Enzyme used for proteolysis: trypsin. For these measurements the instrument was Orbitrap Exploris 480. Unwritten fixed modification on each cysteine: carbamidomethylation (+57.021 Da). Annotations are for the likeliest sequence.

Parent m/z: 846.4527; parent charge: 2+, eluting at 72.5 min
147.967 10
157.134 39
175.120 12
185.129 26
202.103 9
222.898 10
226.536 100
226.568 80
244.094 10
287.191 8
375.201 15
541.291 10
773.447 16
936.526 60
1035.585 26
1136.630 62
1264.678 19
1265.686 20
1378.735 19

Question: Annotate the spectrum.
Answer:
175.120: y1
375.201: y3
773.447: y7
936.526: y8
1035.585: y9
1136.630: y10
1264.678: y12
1378.735: y13
185.129: b2
157.134: a2
244.094: int(EN)
1265.686: y12 M+1

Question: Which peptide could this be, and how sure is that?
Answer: ALENGATVYTLALAER
Conf.: 0.99